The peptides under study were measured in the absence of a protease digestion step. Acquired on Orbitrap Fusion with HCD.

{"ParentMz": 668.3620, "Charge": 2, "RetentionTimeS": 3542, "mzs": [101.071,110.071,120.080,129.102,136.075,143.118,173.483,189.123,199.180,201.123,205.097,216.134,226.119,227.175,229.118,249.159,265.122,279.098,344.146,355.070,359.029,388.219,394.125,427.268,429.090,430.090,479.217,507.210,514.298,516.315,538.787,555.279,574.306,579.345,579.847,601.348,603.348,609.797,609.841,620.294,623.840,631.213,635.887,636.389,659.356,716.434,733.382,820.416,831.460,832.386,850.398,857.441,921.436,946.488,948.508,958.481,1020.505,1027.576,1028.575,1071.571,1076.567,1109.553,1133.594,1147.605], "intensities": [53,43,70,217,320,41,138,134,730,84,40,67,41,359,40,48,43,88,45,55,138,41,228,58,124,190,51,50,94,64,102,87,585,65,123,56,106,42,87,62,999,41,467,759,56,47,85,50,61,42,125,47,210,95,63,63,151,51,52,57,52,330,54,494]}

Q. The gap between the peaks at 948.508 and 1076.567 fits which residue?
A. The residue mass of glutamine (Q) is 128.059, which matches the gap of 128.059.

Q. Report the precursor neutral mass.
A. First m/z − 1.00728, then × 2: 1334.709 Da.

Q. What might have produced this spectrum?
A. IIYDDLSKQAVA
Confidence: high, 99%
Alternatives: n/a

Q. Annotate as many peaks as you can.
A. y2 = 189.123 | y4 = 388.219 | y5 = 516.315 | y6 = 603.348 | y7 = 716.434 | y8 = 831.460 | y9 = 946.488 | y10 = 1109.553 | y10++ = 555.279 | b2 = 227.175 | b5 = 620.294 | b6 = 733.382 | b7 = 820.416 | b8 = 948.508 | b9 = 1076.567 | b9++ = 538.787 | b10 = 1147.605 | b10++ = 574.306 | b11++ = 623.840 | a2 = 199.180 | p-H2O++ = 659.356 | LS internal = 201.123 | SK internal = 216.134 | DL internal = 229.118 | YD internal = 279.098 | DDL internal = 344.146 | YDD internal = 394.125 | KQAV internal = 427.268 | IYDD internal = 507.210 | imm(Q) = 101.071 | imm(Y) = 136.075

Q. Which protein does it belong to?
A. ATP synthase F(1) complex subunit alpha, mitochondrial (ATP5F1A, P25705), residues 309 to 320.